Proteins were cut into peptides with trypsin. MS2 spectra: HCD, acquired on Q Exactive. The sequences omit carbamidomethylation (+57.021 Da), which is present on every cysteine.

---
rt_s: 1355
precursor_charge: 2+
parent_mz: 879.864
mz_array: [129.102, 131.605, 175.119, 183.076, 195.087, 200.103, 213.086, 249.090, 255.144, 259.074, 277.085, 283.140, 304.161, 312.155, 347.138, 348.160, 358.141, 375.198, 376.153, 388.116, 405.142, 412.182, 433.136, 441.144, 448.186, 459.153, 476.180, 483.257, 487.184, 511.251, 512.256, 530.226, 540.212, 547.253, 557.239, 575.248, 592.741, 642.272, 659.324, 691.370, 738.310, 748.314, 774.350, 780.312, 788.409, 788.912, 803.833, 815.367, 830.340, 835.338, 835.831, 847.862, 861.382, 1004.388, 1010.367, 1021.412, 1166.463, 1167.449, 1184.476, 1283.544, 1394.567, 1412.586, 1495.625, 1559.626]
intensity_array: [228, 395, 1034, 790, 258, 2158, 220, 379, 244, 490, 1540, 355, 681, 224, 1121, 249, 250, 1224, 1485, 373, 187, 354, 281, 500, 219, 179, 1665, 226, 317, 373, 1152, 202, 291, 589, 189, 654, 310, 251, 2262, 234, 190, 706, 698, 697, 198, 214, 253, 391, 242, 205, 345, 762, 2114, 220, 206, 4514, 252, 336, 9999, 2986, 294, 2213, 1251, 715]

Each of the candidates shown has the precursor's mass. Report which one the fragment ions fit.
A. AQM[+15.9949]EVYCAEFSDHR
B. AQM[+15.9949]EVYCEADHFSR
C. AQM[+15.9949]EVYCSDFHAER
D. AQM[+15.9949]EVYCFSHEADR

AQM[+15.9949]EVYCSDFHAER, choice C.

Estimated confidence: very high, 99%
Peak labels: {"y1": 175.12, "b2-NH3": 183.08, "b2": 200.10, "internal-M[+15.9949]E-CO": 249.09, "internal-M[+15.9949]E-H2O": 259.07, "internal-M[+15.9949]E": 277.09, "b3-CH4SO": 283.14, "y2": 304.16, "b3": 347.14, "internal-M[+15.9949]EV-H2O": 358.14, "y3": 375.20, "internal-M[+15.9949]EV": 376.15, "internal-QM[+15.9949]E": 405.14, "b4-CH4SO": 412.18, "a4": 448.19, "b4-NH3": 459.15, "b4": 476.18, "b5-CH4SO": 511.25, "y4": 512.26, "a5": 547.25, "b5-H2O": 557.24, "b5": 575.25, "y9^2+": 592.74, "y10^2+": 642.27, "y5": 659.32, "b6": 738.31, "y12-CH4SO^2+": 748.31, "y6": 774.35, "y12^2+": 780.31, "y13-H2O^2+": 835.34, "y13-NH3^2+": 835.83, "precursor-CH4SO^2+": 847.86, "y7": 861.38, "y8-NH3": 1004.39, "y8": 1021.41, "y9-H2O": 1166.46, "y9-NH3": 1167.45, "y9": 1184.48, "y10": 1283.54, "y11-H2O": 1394.57, "y11": 1412.59, "y12-CH4SO": 1495.63, "y12": 1559.63}